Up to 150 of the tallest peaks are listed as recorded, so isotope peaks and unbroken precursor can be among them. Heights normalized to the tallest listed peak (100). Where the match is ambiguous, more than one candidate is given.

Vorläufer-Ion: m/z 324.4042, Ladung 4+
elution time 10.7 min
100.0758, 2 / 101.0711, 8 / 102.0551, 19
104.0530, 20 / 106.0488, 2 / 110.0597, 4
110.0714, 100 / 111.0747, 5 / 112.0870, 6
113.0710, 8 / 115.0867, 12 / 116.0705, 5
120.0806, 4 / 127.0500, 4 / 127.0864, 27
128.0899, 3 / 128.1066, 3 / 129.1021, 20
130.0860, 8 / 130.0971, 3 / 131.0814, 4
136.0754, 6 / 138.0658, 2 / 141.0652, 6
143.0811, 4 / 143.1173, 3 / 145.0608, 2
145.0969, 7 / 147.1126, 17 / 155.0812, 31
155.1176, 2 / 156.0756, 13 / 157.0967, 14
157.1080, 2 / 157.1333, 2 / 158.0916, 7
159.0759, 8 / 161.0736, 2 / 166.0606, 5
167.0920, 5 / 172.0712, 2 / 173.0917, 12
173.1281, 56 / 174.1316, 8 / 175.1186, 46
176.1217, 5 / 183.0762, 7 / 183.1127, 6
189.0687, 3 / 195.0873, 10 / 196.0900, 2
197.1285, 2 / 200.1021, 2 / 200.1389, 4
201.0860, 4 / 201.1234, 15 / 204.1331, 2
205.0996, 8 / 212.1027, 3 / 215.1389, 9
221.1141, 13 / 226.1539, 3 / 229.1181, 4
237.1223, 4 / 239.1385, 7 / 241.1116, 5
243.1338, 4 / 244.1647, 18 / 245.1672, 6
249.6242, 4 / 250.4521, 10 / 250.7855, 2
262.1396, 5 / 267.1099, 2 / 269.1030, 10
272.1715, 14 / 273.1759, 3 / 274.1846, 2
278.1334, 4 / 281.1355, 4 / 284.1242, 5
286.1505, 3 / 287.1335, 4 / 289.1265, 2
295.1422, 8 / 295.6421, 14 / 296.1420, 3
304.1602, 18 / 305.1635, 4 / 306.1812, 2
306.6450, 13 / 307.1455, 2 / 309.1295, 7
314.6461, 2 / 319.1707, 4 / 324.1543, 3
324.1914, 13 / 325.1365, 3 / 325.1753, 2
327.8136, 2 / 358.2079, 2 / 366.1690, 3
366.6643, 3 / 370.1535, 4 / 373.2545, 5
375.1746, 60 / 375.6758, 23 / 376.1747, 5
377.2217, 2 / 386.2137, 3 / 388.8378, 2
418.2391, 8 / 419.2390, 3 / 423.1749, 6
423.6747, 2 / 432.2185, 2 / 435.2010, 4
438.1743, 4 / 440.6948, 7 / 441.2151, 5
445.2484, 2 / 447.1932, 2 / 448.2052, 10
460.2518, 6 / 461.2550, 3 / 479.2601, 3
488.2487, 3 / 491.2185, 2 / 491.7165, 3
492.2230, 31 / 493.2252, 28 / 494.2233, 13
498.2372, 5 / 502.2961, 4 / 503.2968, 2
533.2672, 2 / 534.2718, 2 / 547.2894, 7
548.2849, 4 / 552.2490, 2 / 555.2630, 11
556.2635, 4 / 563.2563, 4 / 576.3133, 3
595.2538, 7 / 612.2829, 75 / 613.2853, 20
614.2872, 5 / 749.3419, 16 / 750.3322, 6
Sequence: IEATMHGGGHER
Match probability: 65%
Other candidates: LEATMHGGGHER (confidence 35%)
Precursor neutral mass: 1293.588 Da
Matched peaks, taking the likeliest candidate: imm(E) = 102.0551, imm(M) = 104.0530, imm(H) = 110.0714, imm(H) isotope = 111.0747, imm(R-NH3) = 112.0870, int AT-CO = 145.0969, int AT-H2O = 155.0812, y(1)-H2O+ = 157.1080, y(1)-NH3+ = 158.0916, int HG-CO = 167.0920, int GGG = 172.0712, int AT = 173.0917, y(1)+ = 175.1186, y(1)+ isotope = 176.1217, int EA-H2O = 183.0762, int HG = 195.0873, int HG isotope = 196.0900, int EA = 201.0860, a(2)+ = 215.1389, y(3)++ = 221.1141, y(4)-NH3++ = 241.1116, b(2)+ = 243.1338, y(4)++ = 249.6242, y(7)+++ = 250.4521, y(7)+++ isotope = 250.7855, int HE = 267.1099, y(5)++ = 278.1334, y(2)-H2O+ = 286.1505, y(2)-NH3+ = 287.1335, y(2)+ = 304.1602, y(2)+ isotope = 305.1635, y(6)++ = 306.6450, y(6)++ isotope = 307.1455, int HGGG = 309.1295, y(9)+++ = 327.8136, y(7)-H2O++ = 366.1690, y(7)-NH3++ = 366.6643, int TMH = 370.1535, y(7)++ = 375.1746, y(7)++ isotope = 375.6758, y(7)++ 2nd isotope = 376.1747, y(8)++ = 440.6948, y(3)+ = 441.2151, y(9)++ = 491.2185, y(4)+ = 498.2372, y(5)+ = 555.2630, y(5)+ isotope = 556.2635, y(6)-NH3+ = 595.2538, y(6)+ = 612.2829, y(6)+ isotope = 613.2853, y(6)+ 2nd isotope = 614.2872, y(7)+ = 749.3419

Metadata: Proteolytic enzyme: trypsin. Instrument of acquisition: Q Exactive.